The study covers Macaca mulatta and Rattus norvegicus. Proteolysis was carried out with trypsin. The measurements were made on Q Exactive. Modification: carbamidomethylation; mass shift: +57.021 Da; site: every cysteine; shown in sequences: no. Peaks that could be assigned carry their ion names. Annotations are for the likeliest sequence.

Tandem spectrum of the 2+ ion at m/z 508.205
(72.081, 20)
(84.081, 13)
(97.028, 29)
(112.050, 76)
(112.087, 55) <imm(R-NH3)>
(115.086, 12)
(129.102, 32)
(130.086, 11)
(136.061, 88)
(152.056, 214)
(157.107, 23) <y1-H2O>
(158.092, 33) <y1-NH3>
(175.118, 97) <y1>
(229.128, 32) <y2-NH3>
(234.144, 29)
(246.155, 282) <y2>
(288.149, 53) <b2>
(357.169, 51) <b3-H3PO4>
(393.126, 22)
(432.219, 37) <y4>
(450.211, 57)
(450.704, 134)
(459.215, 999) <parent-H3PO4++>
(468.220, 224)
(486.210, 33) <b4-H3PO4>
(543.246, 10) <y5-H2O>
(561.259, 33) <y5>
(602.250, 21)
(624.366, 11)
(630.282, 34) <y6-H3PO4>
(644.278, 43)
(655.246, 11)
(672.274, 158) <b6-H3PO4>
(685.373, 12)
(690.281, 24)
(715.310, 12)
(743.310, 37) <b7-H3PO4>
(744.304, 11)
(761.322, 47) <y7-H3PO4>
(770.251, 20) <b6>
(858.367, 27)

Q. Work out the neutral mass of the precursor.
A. The calculation (m/z − 1.00728) × 2 returns 1014.395 Da.

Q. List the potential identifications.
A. RMS(ph)EGEAR
Est. probability: 99%

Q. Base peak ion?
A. The peak at m/z 459.215 is parent-H3PO4++: the whole peptide after loss of phosphoric acid.

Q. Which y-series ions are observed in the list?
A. y1, y2, y4 and y5.

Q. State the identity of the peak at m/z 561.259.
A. It is y5 at m/z 561.259: the last 5 residues (EGEAR), charge 1+.

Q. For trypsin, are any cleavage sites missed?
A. Cleavage was missed after R1, for a total of 1.